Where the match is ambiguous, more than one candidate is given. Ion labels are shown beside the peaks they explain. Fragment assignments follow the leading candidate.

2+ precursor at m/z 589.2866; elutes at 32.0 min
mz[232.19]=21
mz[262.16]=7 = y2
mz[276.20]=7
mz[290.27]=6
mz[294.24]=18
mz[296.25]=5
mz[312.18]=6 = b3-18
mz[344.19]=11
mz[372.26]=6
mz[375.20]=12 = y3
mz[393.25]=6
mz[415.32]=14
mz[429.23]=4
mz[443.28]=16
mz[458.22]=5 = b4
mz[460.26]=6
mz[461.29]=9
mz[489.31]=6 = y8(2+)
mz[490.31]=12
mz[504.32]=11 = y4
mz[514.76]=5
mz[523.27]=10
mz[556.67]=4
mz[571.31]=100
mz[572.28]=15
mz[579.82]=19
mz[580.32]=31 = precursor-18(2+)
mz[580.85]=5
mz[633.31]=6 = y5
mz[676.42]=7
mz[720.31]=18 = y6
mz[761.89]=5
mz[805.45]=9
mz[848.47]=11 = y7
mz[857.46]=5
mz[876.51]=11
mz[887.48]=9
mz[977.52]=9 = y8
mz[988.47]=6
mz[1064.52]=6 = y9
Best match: LSEQSEELSR
Assignment confidence: 0.99
Alternative assignments: none
Modified residues: none | Matched intensity: 27% | Cleavages seen: 8 of 9 | Organism: Prymnesium parvum | Observed mass: 1176.559 Da

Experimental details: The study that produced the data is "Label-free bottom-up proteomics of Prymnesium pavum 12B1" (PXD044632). The sample was prepared from Prymnesium parvum. The sample: strain: 12B1; material: lyophilized cell pellet; extract: tryptic peptides (urea/SDS lysate). The peptides come from proteins digested with trypsin. The mass spectrometer used was Orbitrap Fusion, with CID as the fragmentation method. Fragment tolerance: 0.5 m/z.